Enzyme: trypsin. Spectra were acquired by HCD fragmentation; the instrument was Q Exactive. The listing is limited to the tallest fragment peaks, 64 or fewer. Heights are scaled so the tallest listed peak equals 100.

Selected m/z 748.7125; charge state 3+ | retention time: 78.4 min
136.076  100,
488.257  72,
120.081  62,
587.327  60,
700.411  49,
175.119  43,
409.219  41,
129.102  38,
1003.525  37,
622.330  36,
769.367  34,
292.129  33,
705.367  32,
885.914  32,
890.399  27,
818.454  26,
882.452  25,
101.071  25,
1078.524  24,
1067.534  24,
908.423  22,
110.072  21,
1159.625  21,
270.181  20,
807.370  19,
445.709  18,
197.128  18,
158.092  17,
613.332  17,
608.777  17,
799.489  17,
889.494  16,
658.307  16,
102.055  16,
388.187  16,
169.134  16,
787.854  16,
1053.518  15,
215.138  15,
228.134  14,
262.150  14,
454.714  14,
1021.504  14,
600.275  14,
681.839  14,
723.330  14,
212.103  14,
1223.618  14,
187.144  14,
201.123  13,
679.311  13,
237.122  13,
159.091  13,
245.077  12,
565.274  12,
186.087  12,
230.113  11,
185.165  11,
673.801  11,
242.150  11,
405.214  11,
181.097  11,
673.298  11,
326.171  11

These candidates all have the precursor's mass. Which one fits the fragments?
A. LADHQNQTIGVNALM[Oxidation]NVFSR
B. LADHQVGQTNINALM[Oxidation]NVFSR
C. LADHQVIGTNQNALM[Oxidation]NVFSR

Choose A, LADHQNQTIGVNALM[Oxidation]NVFSR. Matched b and y ion counts: 16 for A, 9 for B and 9 for C.

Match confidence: 0.99
Annotation:
ion	m/z
imm Q	101.071
imm H	110.072
imm F	120.081
y1-NH3	158.092
y1	175.119
y2	262.150
int. IGV	270.181
y3	409.219
b8-H2O(2+)	445.709
b8(2+)	454.714
b5	565.274
y5	622.330
b6	679.311
b13(2+)	681.839
y6-CH4SO	705.367
y6	769.367
b7	807.370
y7-CH4SO	818.454
y7	882.452
y8-CH4SO	889.494
b8	908.423
y9-CH4SO	1003.525
b9	1021.504
y9	1067.534
b10	1078.524
y11-CH4SO	1159.625
y11	1223.618